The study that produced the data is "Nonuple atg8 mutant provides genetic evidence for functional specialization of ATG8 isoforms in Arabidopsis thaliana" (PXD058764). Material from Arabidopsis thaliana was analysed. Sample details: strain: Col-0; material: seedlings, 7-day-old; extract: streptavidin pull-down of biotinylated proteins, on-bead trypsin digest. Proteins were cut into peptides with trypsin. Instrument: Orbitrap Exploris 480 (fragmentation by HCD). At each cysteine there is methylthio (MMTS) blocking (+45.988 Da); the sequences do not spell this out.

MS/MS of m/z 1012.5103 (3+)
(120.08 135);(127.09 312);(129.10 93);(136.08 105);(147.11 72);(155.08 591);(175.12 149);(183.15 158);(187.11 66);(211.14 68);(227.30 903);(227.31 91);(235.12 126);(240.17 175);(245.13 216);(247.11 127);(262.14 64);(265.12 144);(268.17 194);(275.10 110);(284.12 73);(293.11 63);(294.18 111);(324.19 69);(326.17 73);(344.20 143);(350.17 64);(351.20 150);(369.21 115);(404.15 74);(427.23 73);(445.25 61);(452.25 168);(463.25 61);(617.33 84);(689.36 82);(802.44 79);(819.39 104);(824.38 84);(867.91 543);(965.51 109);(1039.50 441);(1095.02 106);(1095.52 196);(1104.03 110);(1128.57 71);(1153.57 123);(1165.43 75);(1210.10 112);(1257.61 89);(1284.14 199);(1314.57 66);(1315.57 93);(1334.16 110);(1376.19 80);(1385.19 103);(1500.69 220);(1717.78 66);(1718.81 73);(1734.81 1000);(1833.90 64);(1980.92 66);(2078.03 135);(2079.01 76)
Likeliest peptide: GPITTFIVEPFVPHNEEYYLNVVSDR (prob. 99%)
Modified residues: none
Formula: C141H207N33O42
Mass error: +0.5 ppm
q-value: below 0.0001
Taxon: Arabidopsis thaliana
Stretches of unproven order: G1-P2, T5-F6, N15-E16, N21-D25
Peak identities: 120.08 (Imm-F) | 127.09 (a2) | 136.08 (Imm-Y) | 155.08 (b2) | 175.12 (y1) | 183.15 (PI-28 internal) | 187.11 (VS internal) | 211.14 (PI internal) | 235.12 (PH internal) | 240.17 (a3) | 245.13 (PF internal) | 265.12 (EY-28 internal) | 268.17 (b3) | 275.10 (EY-18 internal) | 293.11 (EY internal) | 326.17 (VEP internal) | 344.20 (PFV internal) | 350.17 (TTF internal) | 351.20 (b4-18) | 369.21 (b4) | 452.25 (b5-18) | 463.25 (ITTF internal) | 617.33 (b6) | 689.36 (y6) | 802.44 (y7) | 819.39 (y13^2) | 867.91 (y14^2) | 965.51 (y8) | 1039.50 (y17^2) | 1095.02 (y18-18^2) | 1095.52 (y18-17^2) | 1104.03 (y18^2) | 1128.57 (y9) | 1153.57 (y19^2) | 1210.10 (y20^2) | 1257.61 (y10) | 1334.16 (y22^2) | 1376.19 (y23-17^2) | 1500.69 (y12) | 1717.78 (y14-17) | 1734.81 (y14) | 1833.90 (y15) | 1980.92 (y16) | 2078.03 (y17)